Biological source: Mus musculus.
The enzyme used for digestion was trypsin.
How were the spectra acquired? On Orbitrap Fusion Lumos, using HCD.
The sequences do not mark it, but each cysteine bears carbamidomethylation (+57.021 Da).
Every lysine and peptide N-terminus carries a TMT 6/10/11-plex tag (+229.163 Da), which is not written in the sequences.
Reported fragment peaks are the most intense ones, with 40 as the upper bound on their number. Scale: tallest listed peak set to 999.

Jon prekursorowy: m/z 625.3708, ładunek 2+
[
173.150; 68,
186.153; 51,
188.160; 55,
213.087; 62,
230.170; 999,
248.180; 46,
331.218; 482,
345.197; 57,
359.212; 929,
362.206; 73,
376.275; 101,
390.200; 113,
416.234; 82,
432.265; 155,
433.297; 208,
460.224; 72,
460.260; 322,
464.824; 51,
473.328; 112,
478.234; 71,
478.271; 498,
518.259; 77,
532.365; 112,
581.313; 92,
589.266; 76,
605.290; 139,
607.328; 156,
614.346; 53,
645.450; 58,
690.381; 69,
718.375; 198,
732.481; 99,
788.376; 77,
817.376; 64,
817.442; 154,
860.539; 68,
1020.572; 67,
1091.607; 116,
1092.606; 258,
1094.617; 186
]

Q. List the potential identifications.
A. CQSLVGK
ID confidence: 0.99

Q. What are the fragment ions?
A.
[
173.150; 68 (n/a),
186.153; 51 (n/a),
188.160; 55 (n/a),
213.087; 62 (n/a),
230.170; 999 (whole tag),
248.180; 46 (n/a),
331.218; 482 (n/a),
345.197; 57 (n/a),
359.212; 929 (n/a),
362.206; 73 (a1),
376.275; 101 (y1),
390.200; 113 (b1),
416.234; 82 (n/a),
432.265; 155 (n/a),
433.297; 208 (y2),
460.224; 72 (n/a),
460.260; 322 (n/a),
464.824; 51 (n/a),
473.328; 112 (n/a),
478.234; 71 (n/a),
478.271; 498 (n/a),
518.259; 77 (b2),
532.365; 112 (y3),
581.313; 92 (n/a),
589.266; 76 (n/a),
605.290; 139 (b3),
607.328; 156 (n/a),
614.346; 53 (n/a),
645.450; 58 (y4),
690.381; 69 (a4),
718.375; 198 (b4),
732.481; 99 (y5),
788.376; 77 (n/a),
817.376; 64 (n/a),
817.442; 154 (b5),
860.539; 68 (y6),
1020.572; 67 (n/a),
1091.607; 116 (n/a),
1092.606; 258 (n/a),
1094.617; 186 (n/a)
]

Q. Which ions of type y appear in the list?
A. y1, y2, y3, y4, y5 and y6.

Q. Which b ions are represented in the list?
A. b1, b2, b3, b4 and b5.

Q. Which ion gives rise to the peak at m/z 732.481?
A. m/z 732.481 represents y5, namely the last 5 residues (SLVGK), charge 1+.